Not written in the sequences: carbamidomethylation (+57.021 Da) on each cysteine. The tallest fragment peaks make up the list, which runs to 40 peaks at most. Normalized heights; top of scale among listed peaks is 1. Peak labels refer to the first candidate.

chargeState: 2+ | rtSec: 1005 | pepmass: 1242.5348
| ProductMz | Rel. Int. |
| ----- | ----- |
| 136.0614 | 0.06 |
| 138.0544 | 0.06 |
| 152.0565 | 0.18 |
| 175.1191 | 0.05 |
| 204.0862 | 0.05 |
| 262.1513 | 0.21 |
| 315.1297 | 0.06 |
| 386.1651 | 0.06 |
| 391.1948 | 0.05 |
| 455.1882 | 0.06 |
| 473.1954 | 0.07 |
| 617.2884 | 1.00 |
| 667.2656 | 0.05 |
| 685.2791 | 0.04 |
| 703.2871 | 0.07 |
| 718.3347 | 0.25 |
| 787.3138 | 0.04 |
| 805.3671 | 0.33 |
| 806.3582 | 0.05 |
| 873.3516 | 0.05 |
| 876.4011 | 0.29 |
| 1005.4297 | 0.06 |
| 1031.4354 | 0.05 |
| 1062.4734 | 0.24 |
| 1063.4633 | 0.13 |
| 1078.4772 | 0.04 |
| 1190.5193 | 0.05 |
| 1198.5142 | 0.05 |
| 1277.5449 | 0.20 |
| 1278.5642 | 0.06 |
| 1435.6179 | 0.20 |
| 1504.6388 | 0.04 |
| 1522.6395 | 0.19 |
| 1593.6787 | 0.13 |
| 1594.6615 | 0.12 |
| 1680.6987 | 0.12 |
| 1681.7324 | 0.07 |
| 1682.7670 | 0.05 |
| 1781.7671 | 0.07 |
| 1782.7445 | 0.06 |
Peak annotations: [(175.1191, "y1"), (262.1513, "y2"), (391.1948, "y3"), (617.2884, "y5"), (718.3347, "y6"), (805.3671, "y7"), (876.4011, "y8"), (1005.4297, "y9"), (1062.4734, "y10"), (1190.5193, "y11"), (1277.5449, "y12"), (1435.6179, "y14"), (1522.6395, "y15"), (1593.6787, "y16"), (1680.6987, "y17"), (1781.7671, "y18"), (315.1297, "b4"), (386.1651, "b5"), (473.1954, "b6"), (703.2871, "b8"), (1504.6388, "y15-18"), (1198.5142, "y25-17^2+"), (455.1882, "b6-18"), (685.2791, "b8-18"), (873.3516, "b10-18"), (1031.4354, "b12-18")]
Peptide: AADGASTETSASGTSQGEASTPEESR
Confidence: 0.99
Molecular formula: C95H154N30O48; Precursor mass error: +0.8 ppm; Share of listed intensity explained: 80%; Bonds covered: 19 of 25; Source protein: E3 ubiquitin-protein ligase HUWE1 (HUWE1, Q7Z6Z7); Position in protein: 2015-2040; Precursor neutral mass: 2483.055 Da; Residues the ladder does not order: A1-G4, T7-E8, G13-T14, P22-E23

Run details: Taxon: Homo sapiens. Experimental condition: run type: fraction series; strain: HCCLM3; material: cells; health: hepatocellular carcinoma; method: Q Exactive, data-dependent LC-MS/MS. Ions fragmented via HCD.